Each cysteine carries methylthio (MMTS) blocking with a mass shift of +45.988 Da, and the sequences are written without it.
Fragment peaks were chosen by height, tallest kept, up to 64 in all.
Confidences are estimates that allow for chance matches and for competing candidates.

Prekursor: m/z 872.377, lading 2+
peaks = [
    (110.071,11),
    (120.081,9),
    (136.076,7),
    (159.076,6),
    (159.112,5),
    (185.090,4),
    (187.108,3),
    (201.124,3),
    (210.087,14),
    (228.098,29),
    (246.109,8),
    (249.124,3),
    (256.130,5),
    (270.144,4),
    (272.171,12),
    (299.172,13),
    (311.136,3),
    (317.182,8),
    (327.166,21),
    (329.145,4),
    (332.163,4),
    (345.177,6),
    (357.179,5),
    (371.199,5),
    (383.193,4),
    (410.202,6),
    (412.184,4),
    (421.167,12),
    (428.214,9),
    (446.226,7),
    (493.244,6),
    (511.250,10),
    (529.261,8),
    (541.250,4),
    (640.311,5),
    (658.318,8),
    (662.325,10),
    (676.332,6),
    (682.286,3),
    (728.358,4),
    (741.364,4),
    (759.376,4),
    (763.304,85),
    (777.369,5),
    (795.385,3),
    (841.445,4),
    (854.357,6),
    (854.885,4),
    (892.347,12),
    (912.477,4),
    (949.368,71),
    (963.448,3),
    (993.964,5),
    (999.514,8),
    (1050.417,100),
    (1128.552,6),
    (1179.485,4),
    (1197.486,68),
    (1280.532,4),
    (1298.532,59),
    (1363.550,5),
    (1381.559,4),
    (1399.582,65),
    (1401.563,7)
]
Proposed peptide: ASSVTTFTGEPNMCPR
How sure: secure
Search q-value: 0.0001; Measured neutral mass: 1742.739 Da; Residues the ladder does not order: A1-S2, P11-M13, P15-R16
Assigned peaks: 120.081 is F immonium; 159.076 is b2; 159.112 is internal-SV-CO; 187.108 is internal-SV; 201.124 is internal-VT; 228.098 is b3-H2O; 246.109 is b3; 249.124 is internal-TF; 272.171 is y2; 317.182 is a4; 327.166 is b4-H2O; 345.177 is b4; 421.167 is y3; 428.214 is b5-H2O; 446.226 is b5; 529.261 is b6-H2O; 676.332 is b7-H2O; 763.304 is y6; 795.385 is b8; 892.347 is y7; 949.368 is y8; 963.448 is b10-H2O; 1050.417 is y9; 1179.485 is y10-H2O; 1197.486 is y10; 1280.532 is y11-H2O; 1298.532 is y11; 1381.559 is y12-H2O; 1399.582 is y12

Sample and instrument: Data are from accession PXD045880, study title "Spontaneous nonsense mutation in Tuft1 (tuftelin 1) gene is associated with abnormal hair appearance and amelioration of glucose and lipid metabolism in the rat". The sample was obtained from Rattus norvegicus. Recorded for this sample: strain: BXH6 recombinant inbred; material: liver; genotype: wild type. The digest was prepared with trypsin. Instrument and fragmentation method: Orbitrap Exploris 480, HCD.